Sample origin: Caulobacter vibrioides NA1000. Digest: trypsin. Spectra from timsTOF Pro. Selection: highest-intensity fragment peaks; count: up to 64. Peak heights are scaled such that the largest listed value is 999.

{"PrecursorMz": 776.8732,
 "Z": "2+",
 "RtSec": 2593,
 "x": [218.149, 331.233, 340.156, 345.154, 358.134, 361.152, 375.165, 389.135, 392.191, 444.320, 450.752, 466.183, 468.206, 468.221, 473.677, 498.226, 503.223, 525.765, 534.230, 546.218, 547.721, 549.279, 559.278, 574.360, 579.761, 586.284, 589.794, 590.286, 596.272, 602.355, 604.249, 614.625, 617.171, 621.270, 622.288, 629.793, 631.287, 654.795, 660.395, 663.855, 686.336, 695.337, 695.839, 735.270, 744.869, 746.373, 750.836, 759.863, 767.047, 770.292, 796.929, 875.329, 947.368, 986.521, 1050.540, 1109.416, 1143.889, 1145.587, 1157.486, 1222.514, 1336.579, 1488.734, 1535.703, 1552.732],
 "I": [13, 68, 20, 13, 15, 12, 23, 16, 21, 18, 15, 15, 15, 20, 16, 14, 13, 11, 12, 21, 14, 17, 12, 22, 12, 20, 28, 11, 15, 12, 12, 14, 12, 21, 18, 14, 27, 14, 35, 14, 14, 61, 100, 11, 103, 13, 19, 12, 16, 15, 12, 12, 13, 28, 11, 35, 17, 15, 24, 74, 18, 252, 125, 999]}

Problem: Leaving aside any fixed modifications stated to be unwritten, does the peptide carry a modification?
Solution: Yes. To report: oxidation on M6.

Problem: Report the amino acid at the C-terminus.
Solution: K, that is, lysine.

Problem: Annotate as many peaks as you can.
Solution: y2+ at 218.15 | y3+ at 331.23 | y4+ at 444.32 | y6+ at 660.40 | y9++ at 525.77 | y10++ at 589.79 | y12++ at 695.34 | b3+ at 375.17 | b4+ at 503.22 | b5+ at 631.29 | b9+ at 1109.42 | b10+ at 1222.51 | y9-CH4SO+ at 986.52 | y12-H2O++ at 686.34 | b3-NH3+ at 358.13 | b7-H2O+ at 875.33 | parent-CH4SO++ at 744.87 | parent+ at 1552.73 | y12++ isotope at 695.84

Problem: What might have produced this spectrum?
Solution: YPNQQM[+15.9949]DSELIAK
Confidence: secure

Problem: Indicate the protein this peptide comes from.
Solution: TonB-dependent receptor (CCNA_00210, A0A0H3C4Q2), residues 129 to 141.

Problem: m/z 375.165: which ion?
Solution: The signal at m/z 375.165 is annotated b3+: the first 3 residues (YPN), charge 1+.

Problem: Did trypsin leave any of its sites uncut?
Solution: Missed cleavages: none.

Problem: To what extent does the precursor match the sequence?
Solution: Referenced to the computed m/z of 776.8692, the error is +5.1 ppm.